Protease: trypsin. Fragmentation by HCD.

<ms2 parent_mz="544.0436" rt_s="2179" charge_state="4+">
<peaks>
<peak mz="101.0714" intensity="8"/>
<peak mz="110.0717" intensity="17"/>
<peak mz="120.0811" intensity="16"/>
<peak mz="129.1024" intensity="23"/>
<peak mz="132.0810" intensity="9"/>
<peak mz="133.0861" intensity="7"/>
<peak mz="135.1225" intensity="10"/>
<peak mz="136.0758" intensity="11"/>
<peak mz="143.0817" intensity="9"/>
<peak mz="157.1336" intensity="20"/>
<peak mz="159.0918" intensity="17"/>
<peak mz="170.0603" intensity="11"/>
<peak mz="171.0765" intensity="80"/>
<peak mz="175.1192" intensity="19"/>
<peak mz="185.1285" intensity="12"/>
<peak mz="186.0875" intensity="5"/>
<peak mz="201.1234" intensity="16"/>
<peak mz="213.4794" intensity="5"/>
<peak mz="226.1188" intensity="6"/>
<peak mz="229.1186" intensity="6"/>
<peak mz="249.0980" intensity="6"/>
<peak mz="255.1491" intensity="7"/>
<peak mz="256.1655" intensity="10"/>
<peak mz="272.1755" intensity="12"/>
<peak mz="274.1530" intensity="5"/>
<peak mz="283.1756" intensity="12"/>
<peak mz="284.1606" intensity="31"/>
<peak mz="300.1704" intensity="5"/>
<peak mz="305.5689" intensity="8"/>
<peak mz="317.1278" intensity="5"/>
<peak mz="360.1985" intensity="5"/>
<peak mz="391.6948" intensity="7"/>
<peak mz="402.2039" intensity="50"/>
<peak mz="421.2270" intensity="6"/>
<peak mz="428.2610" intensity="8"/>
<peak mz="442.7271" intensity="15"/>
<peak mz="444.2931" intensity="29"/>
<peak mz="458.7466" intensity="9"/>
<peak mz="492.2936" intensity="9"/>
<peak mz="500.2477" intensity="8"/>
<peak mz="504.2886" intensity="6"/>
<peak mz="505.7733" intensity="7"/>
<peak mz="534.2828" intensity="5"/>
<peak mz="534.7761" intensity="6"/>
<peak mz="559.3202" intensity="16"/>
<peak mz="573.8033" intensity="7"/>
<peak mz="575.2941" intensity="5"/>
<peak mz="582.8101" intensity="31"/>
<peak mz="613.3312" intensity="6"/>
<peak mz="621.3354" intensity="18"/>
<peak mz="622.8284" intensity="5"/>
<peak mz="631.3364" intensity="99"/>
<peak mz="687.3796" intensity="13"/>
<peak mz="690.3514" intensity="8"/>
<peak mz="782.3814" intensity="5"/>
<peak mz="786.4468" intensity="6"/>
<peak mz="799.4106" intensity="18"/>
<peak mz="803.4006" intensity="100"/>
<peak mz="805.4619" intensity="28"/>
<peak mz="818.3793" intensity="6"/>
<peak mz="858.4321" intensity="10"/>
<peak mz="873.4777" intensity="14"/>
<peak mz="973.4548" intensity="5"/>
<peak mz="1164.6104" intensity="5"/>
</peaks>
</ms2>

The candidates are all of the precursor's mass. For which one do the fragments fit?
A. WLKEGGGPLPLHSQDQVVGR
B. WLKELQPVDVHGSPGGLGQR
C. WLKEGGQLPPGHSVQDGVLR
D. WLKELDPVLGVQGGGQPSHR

The answer is WLKEGGQLPPGHSVQDGVLR, option C. A count of matched b and y ions gives 3 for A, 4 for B, 15 for C and 3 for D.

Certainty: confident
Ion assignments: 631.3364 = y12++, 582.8101 = y11++, 444.2931 = y4, 175.1192 = y1, 799.4106 = b7, 159.0918 = W immonium, 110.0717 = H immonium, 559.3202 = y5, 873.4777 = y8, 687.3796 = y6, 272.1755 = a2, 428.2610 = b3, 101.0714 = Q immonium, 573.8033 = b11-NH3++, 505.7733 = y9++, 391.6948 = b7-NH3++, 421.2270 = y12+++, 786.4468 = y7, 534.2828 = y10++, 1164.6104 = y11, 575.2941 = int PPGHSV, 300.1704 = b2, 782.3814 = b7-NH3, 622.8284 = y12-NH3++